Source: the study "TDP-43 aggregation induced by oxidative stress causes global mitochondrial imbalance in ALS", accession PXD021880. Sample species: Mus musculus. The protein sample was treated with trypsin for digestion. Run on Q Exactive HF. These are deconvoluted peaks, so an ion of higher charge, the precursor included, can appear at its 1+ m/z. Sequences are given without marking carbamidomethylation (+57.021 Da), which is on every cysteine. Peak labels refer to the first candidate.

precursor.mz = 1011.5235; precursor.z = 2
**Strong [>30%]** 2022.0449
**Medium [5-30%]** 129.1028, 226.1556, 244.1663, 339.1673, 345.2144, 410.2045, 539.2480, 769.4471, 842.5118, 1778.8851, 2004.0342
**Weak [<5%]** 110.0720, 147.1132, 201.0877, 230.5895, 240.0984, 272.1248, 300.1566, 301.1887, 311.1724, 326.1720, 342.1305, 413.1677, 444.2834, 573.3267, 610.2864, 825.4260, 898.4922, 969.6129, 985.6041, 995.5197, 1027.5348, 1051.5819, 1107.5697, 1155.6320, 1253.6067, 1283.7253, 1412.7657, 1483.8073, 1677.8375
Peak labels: y1 (147.1132), y2 (244.1663), y3 (345.2144), y4 (444.2834), y5 (573.3267), y7 (769.4471), y8 (898.4922), y9 (1027.5348), y10 (1155.6320), y11 (1283.7253), y12 (1412.7657), y13 (1483.8073), b2 (240.0984), b3 (339.1673), b4 (410.2045), b5 (539.2480), b6 (610.2864), b9 (995.5197), b11 (1253.6067), b15 (1677.8375), b16 (1778.8851), y1-H2O (129.1028), y2-H2O (226.1556), a3 (311.1724), prec (2022.0449), internal AE (201.0877), internal AEA (272.1248), internal VAE (300.1566), internal EPV (326.1720)
Candidates:
- (pyro)-QQVAEAEKKEEPVEVTPK: almost certain, 99%
Modifications: cyclisation to pyroglutamate on the N-terminus
Precursor error: +0.4 ppm
Share of listed intensity explained: 89%
Protein's organism: Mus musculus
Measured neutral mass: 2021.032 Da
Stretches of unproven order: Q1-Q2, P12-V13